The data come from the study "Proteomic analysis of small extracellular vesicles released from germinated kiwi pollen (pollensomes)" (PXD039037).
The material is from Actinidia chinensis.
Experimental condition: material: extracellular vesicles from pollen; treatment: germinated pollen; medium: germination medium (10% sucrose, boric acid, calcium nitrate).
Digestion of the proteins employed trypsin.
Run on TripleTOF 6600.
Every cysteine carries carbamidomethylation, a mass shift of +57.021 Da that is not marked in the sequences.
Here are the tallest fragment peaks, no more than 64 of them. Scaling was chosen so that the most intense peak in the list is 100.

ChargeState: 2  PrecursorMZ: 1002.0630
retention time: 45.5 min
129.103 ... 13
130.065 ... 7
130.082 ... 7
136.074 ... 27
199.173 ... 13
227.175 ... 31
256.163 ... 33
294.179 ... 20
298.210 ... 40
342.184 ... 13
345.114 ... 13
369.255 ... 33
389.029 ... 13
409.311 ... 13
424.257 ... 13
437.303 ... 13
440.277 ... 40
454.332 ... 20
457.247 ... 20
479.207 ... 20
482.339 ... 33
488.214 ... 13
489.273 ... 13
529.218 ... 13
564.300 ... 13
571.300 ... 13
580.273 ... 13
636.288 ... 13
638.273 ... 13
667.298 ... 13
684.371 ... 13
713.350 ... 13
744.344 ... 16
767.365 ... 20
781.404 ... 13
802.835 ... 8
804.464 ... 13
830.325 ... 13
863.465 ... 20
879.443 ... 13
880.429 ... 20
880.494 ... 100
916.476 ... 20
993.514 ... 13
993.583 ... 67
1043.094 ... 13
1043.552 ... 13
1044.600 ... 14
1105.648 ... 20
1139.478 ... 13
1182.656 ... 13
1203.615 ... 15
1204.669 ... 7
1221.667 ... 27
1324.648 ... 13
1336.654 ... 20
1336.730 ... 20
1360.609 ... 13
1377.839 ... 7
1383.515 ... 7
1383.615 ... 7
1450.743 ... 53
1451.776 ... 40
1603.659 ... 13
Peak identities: 294.179 -> y2 | 457.247 -> y3 | 684.371 -> y5 | 880.494 -> y7 | 993.583 -> y8 | 1221.667 -> y10 | 1336.730 -> y11 | 1450.743 -> y12 | 227.175 -> b2 | 298.210 -> b3 | 369.255 -> b4 | 482.339 -> b5 | 129.103 -> y1-H2O | 863.465 -> y7-NH3 | 1204.669 -> y10-NH3 | 879.443 -> b9-H2O | 880.429 -> b9-NH3 | 993.514 -> b10-NH3 | 256.163 -> int(LAA) | 424.257 -> int(PVLN) | 136.074 -> imm(Y)
Top candidate: LLAAIANDDILPVLNYFK
Estimated probability: 99%
PTMs: none
Elemental formula: C95H151N21O26
Monoisotopic mass: 2002.1139 Da
Explained intensity: 49%
Species: Actinidia chinensis
Observed mass: 2002.111 Da